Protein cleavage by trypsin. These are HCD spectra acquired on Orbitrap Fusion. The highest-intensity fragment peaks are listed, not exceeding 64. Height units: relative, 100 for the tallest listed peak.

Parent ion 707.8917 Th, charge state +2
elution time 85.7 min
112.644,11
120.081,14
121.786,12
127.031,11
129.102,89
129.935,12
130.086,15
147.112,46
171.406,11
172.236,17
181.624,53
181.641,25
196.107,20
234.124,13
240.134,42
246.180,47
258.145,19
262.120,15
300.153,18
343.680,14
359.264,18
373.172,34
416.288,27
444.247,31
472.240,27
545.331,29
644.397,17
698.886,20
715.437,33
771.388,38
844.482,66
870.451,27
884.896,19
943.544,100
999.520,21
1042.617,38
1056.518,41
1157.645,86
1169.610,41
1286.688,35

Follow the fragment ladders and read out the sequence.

The uncharged mass of the precursor at m/z 707.8917 (2+) is 1413.769 Da.

y series, C-terminal end first, starting from the mass of water plus a proton (19.018):
y1 147.112: +128.094 = K
y2 246.180: +99.068 = V
y3 359.264: +113.084 = L/I
y4 416.288: +57.024 = G
y5 545.331: +129.043 = E
y6 644.397: +99.066 = V
y7 715.437: +71.040 = A
y8 844.482: +129.045 = E
y9 943.544: +99.062 = V
y10 1042.617: +99.073 = V
y11 1157.645: +115.028 = D
y12 1286.688: +129.043 = E
MH+ - last y ion: 128.09 = K

b series (read from the N-terminus; start 1.007, a proton):
b2 258.145: +257.138 = possibly E + K, or R + T (order not shown)
b3 373.172: +115.027 = D
b4 472.240: +99.068 = V
b(n) 771.388: +299.148 = possibly L/I + W (order not shown)
b(n) 870.451: +99.063 = V
b(n) 1056.518: +186.067 = possibly W, or A + D, or E + G (order not shown)
b(n) 1169.610: +113.092 = L/I
Spacing between the final b ion and MH+ minus water: 227.16 = possibly A + R, or K + V (order not shown)

The match is KEDVVEAVEGIVK (calculated mass 1413.772 Da). Caveat: nothing in these steps tells L from I.

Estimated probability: 99%
Labelled peaks:
129.102  y1-H2O
130.086  y1-NH3
147.112  y1
240.134  b2-H2O
246.180  y2
258.145  b2
300.153  VEA internal
359.264  y3
373.172  b3
416.288  y4
444.247  a4
472.240  b4
545.331  y5
644.397  y6
698.886  parent-H2O^2
715.437  y7
771.388  b7
844.482  y8
870.451  b8
943.544  y9
1042.617  y10
1056.518  b10
1157.645  y11
1169.610  b11
1286.688  y12